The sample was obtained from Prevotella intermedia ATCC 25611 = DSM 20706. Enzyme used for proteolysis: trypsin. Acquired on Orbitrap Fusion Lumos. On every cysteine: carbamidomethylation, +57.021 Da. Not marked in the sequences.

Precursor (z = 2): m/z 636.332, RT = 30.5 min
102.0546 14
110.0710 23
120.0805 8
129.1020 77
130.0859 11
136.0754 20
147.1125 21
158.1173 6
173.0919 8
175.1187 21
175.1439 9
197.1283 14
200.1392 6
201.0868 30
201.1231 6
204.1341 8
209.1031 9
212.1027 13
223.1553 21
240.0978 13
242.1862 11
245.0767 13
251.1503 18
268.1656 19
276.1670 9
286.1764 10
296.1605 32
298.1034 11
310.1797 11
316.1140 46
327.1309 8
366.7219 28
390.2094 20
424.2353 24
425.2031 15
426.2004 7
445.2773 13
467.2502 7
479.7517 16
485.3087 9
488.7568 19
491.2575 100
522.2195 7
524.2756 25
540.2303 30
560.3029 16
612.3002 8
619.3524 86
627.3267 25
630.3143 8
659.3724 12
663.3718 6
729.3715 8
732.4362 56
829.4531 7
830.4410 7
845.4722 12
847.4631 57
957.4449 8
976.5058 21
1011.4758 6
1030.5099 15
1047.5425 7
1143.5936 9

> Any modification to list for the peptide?
Yes. The peptide carries the following: cyclisation to pyroglutamate on the N-terminus.

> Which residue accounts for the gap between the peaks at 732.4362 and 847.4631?
A gap of 115.0269 fits aspartate (D), residue mass 115.0269.

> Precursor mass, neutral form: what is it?
Using (m/z − 1.00728) × 2, the mass is 1270.649 Da.

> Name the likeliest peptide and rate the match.
[-17.0265]-QLAEDLKTNTR
ID confidence: 99%
Also possible: none in contention

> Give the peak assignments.
- 102.0546: imm E
- 173.0919: AE-CO internal
- 175.1187: y1
- 197.1283: a2
- 201.0868: AE internal
- 242.1862: LK internal
- 245.0767: ED internal
- 268.1656: a3
- 276.1670: y2
- 296.1605: b3
- 298.1034: AED-H2O internal
- 310.1797: y5++
- 316.1140: AED internal
- 366.7219: y6++
- 390.2094: y3
- 424.2353: y7++
- 425.2031: b4
- 479.7517: y8-H2O++
- 488.7568: y8++
- 491.2575: y4
- 522.2195: b5-H2O
- 524.2756: y9++
- 540.2303: b5
- 619.3524: y5
- 627.3267: precursor-H2O++
- 732.4362: y6
- 829.4531: y7-H2O
- 830.4410: y7-NH3
- 847.4631: y7
- 976.5058: y8
- 1030.5099: y9-NH3
- 1047.5425: y9
- 1143.5936: y10-NH3

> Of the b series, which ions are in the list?
b3, b4 and b5.

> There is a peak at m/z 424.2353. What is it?
The peak at m/z 424.2353 comes from y7++, that is, the last 7 residues (DLKTNTR), charge 2+.